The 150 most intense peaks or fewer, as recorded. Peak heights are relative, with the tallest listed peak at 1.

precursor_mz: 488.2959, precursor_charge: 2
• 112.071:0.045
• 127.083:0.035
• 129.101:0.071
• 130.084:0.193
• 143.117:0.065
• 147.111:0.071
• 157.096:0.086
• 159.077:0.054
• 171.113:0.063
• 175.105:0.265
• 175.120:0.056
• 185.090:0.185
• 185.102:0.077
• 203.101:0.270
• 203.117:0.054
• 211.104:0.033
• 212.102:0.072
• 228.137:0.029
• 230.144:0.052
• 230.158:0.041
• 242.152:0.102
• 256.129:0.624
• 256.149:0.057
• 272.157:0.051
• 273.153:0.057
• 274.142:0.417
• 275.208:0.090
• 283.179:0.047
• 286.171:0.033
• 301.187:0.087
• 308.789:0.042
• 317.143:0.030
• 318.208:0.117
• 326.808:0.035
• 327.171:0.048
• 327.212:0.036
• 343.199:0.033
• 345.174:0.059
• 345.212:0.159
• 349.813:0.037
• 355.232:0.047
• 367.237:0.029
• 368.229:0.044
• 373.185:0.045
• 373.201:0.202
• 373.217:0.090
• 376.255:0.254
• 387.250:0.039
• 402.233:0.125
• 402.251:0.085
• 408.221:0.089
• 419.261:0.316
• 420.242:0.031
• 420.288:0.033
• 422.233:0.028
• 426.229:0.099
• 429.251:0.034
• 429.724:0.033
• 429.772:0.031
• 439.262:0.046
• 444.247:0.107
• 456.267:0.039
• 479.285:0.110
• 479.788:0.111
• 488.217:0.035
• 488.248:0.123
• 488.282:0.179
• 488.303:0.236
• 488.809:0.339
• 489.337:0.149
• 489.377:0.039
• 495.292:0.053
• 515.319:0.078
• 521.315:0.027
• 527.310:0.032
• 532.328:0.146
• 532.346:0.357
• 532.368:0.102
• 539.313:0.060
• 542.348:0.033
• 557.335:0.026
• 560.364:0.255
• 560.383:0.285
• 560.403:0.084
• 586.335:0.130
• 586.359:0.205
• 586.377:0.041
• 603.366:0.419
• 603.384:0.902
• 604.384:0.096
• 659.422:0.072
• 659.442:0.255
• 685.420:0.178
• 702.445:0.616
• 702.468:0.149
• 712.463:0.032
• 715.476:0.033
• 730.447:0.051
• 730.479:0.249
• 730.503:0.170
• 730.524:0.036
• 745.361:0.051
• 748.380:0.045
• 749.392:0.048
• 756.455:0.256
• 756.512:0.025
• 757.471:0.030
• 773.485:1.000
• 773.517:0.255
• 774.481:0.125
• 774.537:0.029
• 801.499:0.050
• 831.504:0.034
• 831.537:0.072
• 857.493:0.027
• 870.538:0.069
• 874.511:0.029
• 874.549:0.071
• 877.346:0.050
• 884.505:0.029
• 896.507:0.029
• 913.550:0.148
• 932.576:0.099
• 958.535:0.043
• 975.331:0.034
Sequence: TTAVNITKK
How sure: confident
Close rivals: n/a
PTMs: none
Monoisotopic mass: 974.5760 Da
Precursor error: +1.2 ppm
Intensity explained: 44%
Bonds covered: 7 of 8
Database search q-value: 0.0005
Residues whose order the peaks leave open: N5-I6
Explained peaks: y1 (147.111), y2 (275.208), y3 (376.255), y5 (603.384), y6 (702.445), y7 (773.485), y7++ (387.250), y8 (874.549), b2 (203.101), b3 (274.142), b4 (373.201), y1-H2O (129.101), y1-NH3 (130.084), y5-NH3 (586.359), y6-NH3 (685.420), y7-NH3 (756.455), y8-NH3 (857.493), y8-NH3++ (429.251), b2-H2O (185.090), b3-H2O (256.129), a2 (175.105), a4 (345.212), precursor-H2O++ (479.285), precursor-NH3++ (479.788), int(AV-CO) (143.117), int(AV) (171.113), y5 13C (604.384)

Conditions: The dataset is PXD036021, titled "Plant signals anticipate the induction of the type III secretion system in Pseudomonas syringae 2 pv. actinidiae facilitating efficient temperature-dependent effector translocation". Source organism: Pseudomonas syringae. Conditions of this sample: material: culture supernatant (secretome); medium: hrp-inducing minimal medium (HIM). Digestion of the proteins employed trypsin. MS/MS acquired on TripleTOF 5600.